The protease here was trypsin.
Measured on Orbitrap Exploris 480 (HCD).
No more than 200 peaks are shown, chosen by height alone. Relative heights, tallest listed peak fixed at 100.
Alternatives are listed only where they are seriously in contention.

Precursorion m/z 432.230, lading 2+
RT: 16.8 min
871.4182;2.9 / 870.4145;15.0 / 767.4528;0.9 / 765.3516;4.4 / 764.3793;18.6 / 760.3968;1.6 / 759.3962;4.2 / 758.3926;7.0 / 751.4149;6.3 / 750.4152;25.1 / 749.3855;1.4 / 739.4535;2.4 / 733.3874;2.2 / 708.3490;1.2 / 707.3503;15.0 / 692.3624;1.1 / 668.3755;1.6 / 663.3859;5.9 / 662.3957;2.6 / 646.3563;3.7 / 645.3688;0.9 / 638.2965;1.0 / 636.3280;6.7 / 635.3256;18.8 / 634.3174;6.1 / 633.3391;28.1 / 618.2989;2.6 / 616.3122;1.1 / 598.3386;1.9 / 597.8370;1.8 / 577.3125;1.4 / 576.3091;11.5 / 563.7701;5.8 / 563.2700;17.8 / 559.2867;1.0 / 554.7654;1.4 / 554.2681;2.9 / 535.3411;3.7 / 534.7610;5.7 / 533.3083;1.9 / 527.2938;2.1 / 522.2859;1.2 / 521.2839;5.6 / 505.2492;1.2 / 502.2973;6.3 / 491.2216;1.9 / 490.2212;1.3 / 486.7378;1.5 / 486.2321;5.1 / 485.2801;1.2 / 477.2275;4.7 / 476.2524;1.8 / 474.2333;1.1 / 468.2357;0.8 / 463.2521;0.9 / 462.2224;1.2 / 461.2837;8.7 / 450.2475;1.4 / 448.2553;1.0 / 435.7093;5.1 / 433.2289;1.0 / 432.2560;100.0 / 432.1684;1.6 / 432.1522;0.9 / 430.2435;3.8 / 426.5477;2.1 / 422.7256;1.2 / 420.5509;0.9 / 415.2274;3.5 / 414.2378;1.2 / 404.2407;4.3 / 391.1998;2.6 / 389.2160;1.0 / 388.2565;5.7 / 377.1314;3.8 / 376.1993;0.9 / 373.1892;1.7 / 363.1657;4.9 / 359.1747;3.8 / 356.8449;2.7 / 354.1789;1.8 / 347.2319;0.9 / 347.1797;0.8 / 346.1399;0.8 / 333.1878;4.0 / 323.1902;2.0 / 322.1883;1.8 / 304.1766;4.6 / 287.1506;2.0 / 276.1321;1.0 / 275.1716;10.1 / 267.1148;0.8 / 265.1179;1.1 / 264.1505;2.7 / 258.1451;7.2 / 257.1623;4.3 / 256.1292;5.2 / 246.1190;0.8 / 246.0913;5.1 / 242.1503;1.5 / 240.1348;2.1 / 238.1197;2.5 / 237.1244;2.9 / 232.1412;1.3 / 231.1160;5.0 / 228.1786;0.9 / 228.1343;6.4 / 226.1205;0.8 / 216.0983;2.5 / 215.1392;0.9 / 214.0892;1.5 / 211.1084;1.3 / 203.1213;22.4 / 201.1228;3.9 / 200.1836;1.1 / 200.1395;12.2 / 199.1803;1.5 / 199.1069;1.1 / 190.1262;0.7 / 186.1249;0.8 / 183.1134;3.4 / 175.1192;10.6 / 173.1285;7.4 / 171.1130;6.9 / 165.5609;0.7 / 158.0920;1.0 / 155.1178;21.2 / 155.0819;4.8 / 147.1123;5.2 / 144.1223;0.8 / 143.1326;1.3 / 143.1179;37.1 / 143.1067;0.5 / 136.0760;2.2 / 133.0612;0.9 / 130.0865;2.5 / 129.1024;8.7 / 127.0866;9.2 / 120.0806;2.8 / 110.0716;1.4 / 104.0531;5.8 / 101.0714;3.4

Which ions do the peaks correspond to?
y1 (147.1123); y2 (275.1716); y3 (388.2565); y4 (502.2973); y5 (633.3391); y6 (764.3793); b2 (231.1160); y1-H2O (129.1024); y1-NH3 (130.0865); y2-H2O (257.1623); y2-NH3 (258.1451); y5-NH3 (616.3122); a2 (203.1213); int(MNI) (359.1747); int(MMN) (377.1314); Imm-Q (101.0714); Imm-M (104.0531)

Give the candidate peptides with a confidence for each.
1. VMMNIQK | 0.99
Probably co-isolated: GIGPTYMDKTGR [z=3] - b2 (171.1130); y1 (175.1192); b3 (228.1343); y2 (232.1412); y3 (333.1878); y4 (461.2837); y5 (576.3091); y6 (707.3503); y7 (870.4145)